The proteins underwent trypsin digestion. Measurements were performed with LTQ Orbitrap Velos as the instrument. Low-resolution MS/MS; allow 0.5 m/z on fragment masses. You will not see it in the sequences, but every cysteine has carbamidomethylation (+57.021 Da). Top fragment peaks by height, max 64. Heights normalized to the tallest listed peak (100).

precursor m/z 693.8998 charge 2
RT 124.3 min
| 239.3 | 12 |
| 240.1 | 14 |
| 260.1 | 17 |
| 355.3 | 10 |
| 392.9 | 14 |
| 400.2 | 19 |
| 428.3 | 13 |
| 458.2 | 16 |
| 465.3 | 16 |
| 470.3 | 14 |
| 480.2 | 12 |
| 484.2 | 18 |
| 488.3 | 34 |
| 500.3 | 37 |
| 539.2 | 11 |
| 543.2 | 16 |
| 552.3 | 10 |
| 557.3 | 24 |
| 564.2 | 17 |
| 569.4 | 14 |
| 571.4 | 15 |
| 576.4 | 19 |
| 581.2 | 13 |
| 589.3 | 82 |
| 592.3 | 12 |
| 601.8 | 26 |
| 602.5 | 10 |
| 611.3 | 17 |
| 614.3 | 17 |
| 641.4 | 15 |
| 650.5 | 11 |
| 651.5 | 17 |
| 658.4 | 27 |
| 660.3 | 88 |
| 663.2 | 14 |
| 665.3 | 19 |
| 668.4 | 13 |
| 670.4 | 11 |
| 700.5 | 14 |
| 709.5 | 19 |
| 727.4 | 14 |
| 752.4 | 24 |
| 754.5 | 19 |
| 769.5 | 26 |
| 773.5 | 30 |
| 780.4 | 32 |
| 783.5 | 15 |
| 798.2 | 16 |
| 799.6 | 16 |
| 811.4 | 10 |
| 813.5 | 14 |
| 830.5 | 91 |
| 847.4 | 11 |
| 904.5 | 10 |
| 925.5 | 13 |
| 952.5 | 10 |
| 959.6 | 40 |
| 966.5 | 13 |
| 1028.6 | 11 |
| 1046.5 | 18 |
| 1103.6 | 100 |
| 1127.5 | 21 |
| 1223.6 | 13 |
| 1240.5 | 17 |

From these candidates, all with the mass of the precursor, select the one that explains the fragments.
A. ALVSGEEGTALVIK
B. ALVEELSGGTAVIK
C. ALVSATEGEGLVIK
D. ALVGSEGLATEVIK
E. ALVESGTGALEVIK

ALVGSEGLATEVIK, candidate D.

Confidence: almost certain
Fragment ions: 1103.6: y11, 830.5: y8, 660.3: y6, 589.3: y5, 959.6: y9, 488.3: y4, 780.4: b9-H2O, 773.5: y7, 658.4: y13++, 601.8: y12++, 557.3: b6, 1127.5: b12, 709.5: b8-H2O, 400.2: a5, 1046.5: y10, 614.3: b7, 1240.5: b13, 260.1: y2, 571.4: y5-H2O, 727.4: b8, 428.3: b5, 539.2: b6-H2O, 1028.6: b11 or y10-H2O, 552.3: y11++